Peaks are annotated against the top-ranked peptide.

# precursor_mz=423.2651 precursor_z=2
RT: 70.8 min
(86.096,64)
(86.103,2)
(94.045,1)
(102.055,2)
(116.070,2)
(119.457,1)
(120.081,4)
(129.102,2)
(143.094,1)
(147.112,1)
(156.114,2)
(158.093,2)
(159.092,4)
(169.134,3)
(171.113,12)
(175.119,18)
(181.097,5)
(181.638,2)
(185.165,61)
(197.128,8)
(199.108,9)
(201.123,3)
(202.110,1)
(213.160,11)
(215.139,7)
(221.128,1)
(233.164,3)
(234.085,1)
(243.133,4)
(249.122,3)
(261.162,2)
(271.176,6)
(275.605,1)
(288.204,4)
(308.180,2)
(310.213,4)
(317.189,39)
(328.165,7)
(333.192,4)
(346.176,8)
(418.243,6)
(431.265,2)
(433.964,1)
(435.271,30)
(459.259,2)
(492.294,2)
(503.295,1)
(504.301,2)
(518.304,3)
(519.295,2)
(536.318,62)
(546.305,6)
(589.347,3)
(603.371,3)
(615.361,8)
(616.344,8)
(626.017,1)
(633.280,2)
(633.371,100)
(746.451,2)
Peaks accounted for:
* 175.119 = y1
* 288.204 = y2
* 435.271 = y3
* 536.318 = y4
* 633.371 = y5
* 317.189 = y5(2+)
* 746.451 = y6
* 213.160 = b2
* 310.213 = b3
* 158.093 = y1-NH3
* 271.176 = y2-NH3
* 418.243 = y3-NH3
* 518.304 = y4-H2O
* 519.295 = y4-NH3
* 615.361 = y5-H2O
* 616.344 = y5-NH3
* 308.180 = y5-H2O(2+)
* 185.165 = a2
* 171.113 = internal PT-CO
* 181.097 = internal PT-H2O
* 199.108 = internal PT
* 221.128 = internal TF-CO
* 233.164 = internal FL-CO
* 249.122 = internal TF
* 261.162 = internal FL
* 328.165 = internal PTF-H2O
* 346.176 = internal PTF
* 459.259 = internal LPTF
* 86.096 = imm. L/I
* 120.081 = imm. F
Match: VLPTFLR
Est. probability: 0.99
Matched intensity: 86%; Cleavages seen: 6 of 6; Stretches of unproven order: none

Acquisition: Source species: Arabidopsis thaliana. Experimental condition: genotype: DCS2 overexpression (YFP tag); treatment: immunoprecipitation bait DCS2 (YFP tag). The sample was digested using trypsin. The instrument in this experiment was Orbitrap Fusion; ions were fragmented by HCD.